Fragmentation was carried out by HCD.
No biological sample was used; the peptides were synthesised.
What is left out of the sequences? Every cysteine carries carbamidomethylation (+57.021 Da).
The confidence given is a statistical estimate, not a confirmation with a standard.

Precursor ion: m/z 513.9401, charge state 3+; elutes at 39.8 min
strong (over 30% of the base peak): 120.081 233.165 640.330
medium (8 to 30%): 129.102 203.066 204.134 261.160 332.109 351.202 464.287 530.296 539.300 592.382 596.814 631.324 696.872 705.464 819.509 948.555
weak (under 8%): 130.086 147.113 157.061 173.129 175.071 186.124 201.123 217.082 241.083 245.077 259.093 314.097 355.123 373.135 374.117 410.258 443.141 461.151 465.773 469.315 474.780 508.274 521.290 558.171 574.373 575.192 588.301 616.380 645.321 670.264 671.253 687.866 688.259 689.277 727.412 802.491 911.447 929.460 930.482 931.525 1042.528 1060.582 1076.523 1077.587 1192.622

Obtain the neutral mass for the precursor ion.
1538.798 Da, obtained as 3 × (m/z − 1.00728).

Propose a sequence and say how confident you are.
{"FLSDEENLKLFGK": "99%"}

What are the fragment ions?
| m/z | ion |
|---|---|
| 147.113 | y1 +K |
| 204.134 | y2 +G |
| 351.202 | y3 +F |
| 464.287 | y4 +L |
| 592.382 | y5 +K |
| 705.464 | y6 +L |
| 819.509 | y7 +N |
| 410.258 | y7^2 |
| 948.555 | y8 +E |
| 474.780 | y8^2 |
| 1077.587 | y9 +E |
| 539.300 | y9^2 |
| 1192.622 | y10 +D |
| 596.814 | y10^2 |
| 640.330 | y11^2 +S |
| 696.872 | y12^2 +L |
| 261.160 | b2 +FL |
| 1076.523 | b9 |
| 129.102 | y1-H2O |
| 130.086 | y1-NH3 |
| 186.124 | y2-H2O |
| 931.525 | y8-NH3 |
| 465.773 | y8-H2O^2 |
| 530.296 | y9-H2O^2 |
| 588.301 | y10-NH3^2 |
| 631.324 | y11-H2O^2 |
| 687.866 | y12-H2O^2 |
| 233.165 | a2 |
| 173.129 | internal LS-CO |
| 175.071 | internal SD-CO |
| 201.123 | internal LS |
| 203.066 | internal SD |
| 217.082 | internal DE-CO |
| 241.083 | internal EE-H2O |
| 245.077 | internal DE |
| 259.093 | internal EE |
| 314.097 | internal SDE-H2O |
| 332.109 | internal SDE |
| 355.123 | internal EEN-H2O |
| 373.135 | internal EEN |
| 374.117 | internal DEE |
| 461.151 | internal SDEE |
| 469.315 | internal NLKL |
| 120.081 | imm. F |

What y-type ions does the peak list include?
y1, y2, y3, y4, y5, y6, y7, y8, y9, y10, y11 and y12.

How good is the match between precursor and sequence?
Error +0.3 ppm vs. calculated m/z 513.9400.

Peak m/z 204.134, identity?
Peak at m/z 204.134, assigned y2: the last 2 residues (GK), charge 1+.

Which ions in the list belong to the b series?
b2 and b9.